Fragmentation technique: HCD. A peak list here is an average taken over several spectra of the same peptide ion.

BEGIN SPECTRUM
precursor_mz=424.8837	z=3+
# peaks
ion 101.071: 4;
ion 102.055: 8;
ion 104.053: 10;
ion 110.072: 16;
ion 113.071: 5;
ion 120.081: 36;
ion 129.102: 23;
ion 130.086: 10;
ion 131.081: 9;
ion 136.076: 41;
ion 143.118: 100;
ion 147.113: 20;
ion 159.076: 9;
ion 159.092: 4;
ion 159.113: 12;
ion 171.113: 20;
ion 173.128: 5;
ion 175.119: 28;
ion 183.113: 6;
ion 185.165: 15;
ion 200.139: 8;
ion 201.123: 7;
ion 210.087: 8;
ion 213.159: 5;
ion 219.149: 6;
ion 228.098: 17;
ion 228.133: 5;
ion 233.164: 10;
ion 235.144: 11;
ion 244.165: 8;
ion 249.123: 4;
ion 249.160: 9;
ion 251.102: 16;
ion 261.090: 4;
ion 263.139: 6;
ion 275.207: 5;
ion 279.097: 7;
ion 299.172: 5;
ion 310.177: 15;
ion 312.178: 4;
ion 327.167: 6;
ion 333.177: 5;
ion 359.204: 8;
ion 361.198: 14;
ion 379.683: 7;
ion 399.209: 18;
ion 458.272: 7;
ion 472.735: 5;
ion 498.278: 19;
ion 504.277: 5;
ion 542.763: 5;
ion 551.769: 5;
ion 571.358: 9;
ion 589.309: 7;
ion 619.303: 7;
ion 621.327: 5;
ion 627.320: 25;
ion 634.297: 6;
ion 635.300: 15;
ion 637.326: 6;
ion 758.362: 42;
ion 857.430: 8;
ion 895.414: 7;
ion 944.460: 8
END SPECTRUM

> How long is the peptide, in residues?
Length: 12 residues.

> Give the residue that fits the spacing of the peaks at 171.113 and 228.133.
The spacing comes out at 57.020. That corresponds to glycine (G), residue mass 57.021.

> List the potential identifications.
GLGTSVMEVSHR
ID confidence: 99%

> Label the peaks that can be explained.
175.12 (y1), 312.18 (y2), 399.21 (y3), 498.28 (y4), 627.32 (y5), 758.36 (y6), 379.68 (y6(2+)), 857.43 (y7), 944.46 (y8), 472.74 (y8(2+)), 551.77 (y10(2+)), 171.11 (b2), 228.13 (b3), 542.76 (y10-H2O(2+)), 143.12 (a2), 200.14 (a3), 131.08 (GT-CO internal), 159.08 (GT internal), 261.09 (ME internal), 102.06 (E immonium), 104.05 (M immonium), 110.07 (H immonium)